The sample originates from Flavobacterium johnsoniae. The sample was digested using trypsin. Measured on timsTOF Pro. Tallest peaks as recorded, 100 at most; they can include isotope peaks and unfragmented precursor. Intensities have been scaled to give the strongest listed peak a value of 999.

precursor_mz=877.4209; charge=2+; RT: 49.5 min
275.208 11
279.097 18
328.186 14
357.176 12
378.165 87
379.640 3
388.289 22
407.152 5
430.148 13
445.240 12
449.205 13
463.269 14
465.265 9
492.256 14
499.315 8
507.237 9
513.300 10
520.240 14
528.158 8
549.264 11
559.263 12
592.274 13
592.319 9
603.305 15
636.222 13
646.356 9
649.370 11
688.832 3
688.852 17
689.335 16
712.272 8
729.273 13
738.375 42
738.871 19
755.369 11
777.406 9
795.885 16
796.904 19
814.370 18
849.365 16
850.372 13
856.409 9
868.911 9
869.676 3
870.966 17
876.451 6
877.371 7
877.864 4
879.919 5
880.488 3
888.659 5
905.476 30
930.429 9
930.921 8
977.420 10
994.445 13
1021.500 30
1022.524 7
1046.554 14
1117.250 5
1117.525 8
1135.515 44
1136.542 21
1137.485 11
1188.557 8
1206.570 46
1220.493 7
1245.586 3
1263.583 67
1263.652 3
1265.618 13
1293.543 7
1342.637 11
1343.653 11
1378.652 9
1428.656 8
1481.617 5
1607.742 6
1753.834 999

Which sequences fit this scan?
YDVLGADDQEMELKK - 99%

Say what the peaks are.
mz,ion
275.208,y2
279.097,b2
328.186,int(DVL)
357.176,int(LGAD)
378.165,b3
388.289,y3
499.315,y4-H2O
559.263,y9-H2O++
688.852,y12++
738.375,y13++
738.871,y13++ iso1
777.406,y6
795.885,y14++
849.365,b8
850.372,b8 iso1
868.911,parent-NH3++
905.476,y7
977.420,b9
1117.525,y9-H2O
1135.515,y9
1188.557,y10-H2O
1206.570,y10
1220.493,b11-NH3
1245.586,y11-H2O
1263.583,y11
1607.742,b14
1753.834,parent

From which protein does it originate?
Cytochrome c oxidase cbb3-type subunit 3 (SAMN05444388_105283, A0A1M7BGB3), residues 148 to 162; it is shared, with other genes numbering 1.

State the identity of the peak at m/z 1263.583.
The peak at m/z 1263.583 belongs to y11, i.e. the last 11 residues (GADDQEMELKK), charge 1+.

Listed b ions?
b2, b3, b8, b9 and b14.

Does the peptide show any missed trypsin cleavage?
Yes; the enzyme missed 1, after K14.